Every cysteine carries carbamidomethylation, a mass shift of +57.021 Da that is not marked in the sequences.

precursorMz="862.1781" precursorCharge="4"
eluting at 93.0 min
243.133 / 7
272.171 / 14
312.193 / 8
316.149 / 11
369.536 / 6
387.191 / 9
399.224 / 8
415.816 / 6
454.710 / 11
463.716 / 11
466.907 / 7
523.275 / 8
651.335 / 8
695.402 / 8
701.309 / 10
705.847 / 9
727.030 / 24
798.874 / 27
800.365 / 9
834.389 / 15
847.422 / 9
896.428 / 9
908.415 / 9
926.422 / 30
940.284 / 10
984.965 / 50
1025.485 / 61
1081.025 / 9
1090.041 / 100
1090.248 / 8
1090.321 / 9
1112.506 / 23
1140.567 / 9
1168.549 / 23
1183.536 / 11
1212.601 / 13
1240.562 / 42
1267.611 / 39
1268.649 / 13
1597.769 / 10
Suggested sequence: ELPGAKPSDDSAVPLTSLAGEAVGASEGTSAGNHPR, probability 0.90
Mods: none
Molecular formula: C144H233N43O55
Calculated monoisotopic mass: 3444.6757 Da
Precursor mass error: +2.2 ppm
Bond coverage: 15 of 35
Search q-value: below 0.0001
From protein: Sodium-dependent phosphate transporter 2 (Slc20a2, Q80UP8)
Organism: Mus musculus
Observed mass: 3444.683 Da
Order taken from the database: E1-L2, P3-A12, P14-L15, T16-L18, G20-E21, A22-V23, G28-S30, A31-G32, N33-H34, P35-R36
Annotation:
243.133  b2
272.171  y2
312.193  a3
399.224  internal-PLTS
523.275  y4
651.335  y6
705.847  y15²⁺
727.030  y23³⁺
798.874  y17²⁺
834.389  y18²⁺
896.428  y9
984.965  y21²⁺
1025.485  y10
1081.025  y23-H2O²⁺
1090.041  y23²⁺
1112.506  y11
1168.549  b12
1183.536  y12
1240.562  y13
1267.611  b13

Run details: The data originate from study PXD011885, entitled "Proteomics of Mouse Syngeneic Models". Sample origin: Mus musculus. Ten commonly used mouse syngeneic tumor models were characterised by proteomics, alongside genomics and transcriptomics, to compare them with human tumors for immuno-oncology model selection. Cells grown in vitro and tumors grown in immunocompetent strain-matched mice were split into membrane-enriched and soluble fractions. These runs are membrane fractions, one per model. Recorded for this sample: strain: 4T1; tumor type: breast cancer; extract: membrane-enriched fraction. The digest was prepared with trypsin. Instrument used: Q Exactive. Fragmentation used: HCD.